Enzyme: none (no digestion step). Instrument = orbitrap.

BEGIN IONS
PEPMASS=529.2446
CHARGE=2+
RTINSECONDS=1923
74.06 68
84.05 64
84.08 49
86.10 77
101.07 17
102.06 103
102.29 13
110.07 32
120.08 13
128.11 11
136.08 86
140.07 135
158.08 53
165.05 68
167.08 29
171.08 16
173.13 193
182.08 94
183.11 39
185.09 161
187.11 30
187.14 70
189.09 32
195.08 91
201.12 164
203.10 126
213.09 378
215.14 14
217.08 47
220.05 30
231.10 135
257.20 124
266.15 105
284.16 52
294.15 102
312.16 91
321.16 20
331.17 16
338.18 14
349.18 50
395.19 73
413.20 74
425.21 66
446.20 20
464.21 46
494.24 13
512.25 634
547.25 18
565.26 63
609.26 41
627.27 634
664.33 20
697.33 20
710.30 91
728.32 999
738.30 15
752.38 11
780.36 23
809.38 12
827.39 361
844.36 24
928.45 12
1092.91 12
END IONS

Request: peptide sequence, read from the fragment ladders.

Precursor: m/z 529.2446; charge: 2+; neutral mass: 1056.475 Da.

y ladder as read from the C-terminus, with water plus a proton (19.018) as the base:
y1 182.08: +163.06 = Y
y2 338.18: +156.10 = R
y3 425.21: +87.03 = S
y4 512.25: +87.04 = S
y5 627.27: +115.02 = D
y6 728.32: +101.05 = T
y7 827.39: +99.07 = V
y8 928.45: +101.06 = T
Remainder from the last y ion to MH+: 129.03 = E

With a calculated mass of 1056.472 Da, ETVTDSSRY is the matched peptide.

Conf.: near certain
Peak assignments: 74.06 = imm(T); 84.05 = imm(E-H2O); 102.06 = a1; 136.08 = imm(Y); 173.13 = int(TV-CO); 182.08 = y1; 183.11 = int(TV-H2O); 189.09 = int(TD-CO); 201.12 = int(TV); 203.10 = a2; 213.09 = b2-H2O; 217.08 = int(TD); 231.10 = b2; 312.16 = b3-H2O; 321.16 = y2-NH3; 331.17 = int(SSR); 338.18 = y2; 413.20 = b4-H2O; 425.21 = y3; 446.20 = int(DSSR); 494.24 = y4-H2O; 512.25 = y4; 609.26 = y5-H2O; 627.27 = y5; 710.30 = y6-H2O; 728.32 = y6; 809.38 = y7-H2O; 827.39 = y7; 928.45 = y8